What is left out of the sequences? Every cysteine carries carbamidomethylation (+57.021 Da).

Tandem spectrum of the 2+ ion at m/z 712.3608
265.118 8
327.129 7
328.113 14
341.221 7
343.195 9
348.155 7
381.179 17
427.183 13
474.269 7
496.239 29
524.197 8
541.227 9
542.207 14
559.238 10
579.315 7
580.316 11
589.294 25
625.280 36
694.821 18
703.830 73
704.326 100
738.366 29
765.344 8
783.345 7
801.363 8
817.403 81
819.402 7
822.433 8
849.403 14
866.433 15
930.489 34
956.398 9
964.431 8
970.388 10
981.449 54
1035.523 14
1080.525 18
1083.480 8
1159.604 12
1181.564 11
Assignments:
474.27	y4
589.29	y5
704.33	y6
817.40	y7
930.49	y8
1159.60	y10
265.12	b2
348.16	b3-H2O
703.83	p-NH3++
343.20	internal-TQL
Best match: YTTQLLDN[Deamidated]DIAR (confidence 98%)
Molecular formula: C61H98N16O23 | Mass error: +5.6 ppm | Precursor neutral mass: 1422.707 Da | Order not shown by the fragments: Y1-T2, T3-Q4, D9-R12

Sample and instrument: Taxonomy: Adineta vaga. Sample conditions: material: whole animal soluble protein extract. Digested with trypsin. Mass spectrometer: timsTOF Pro.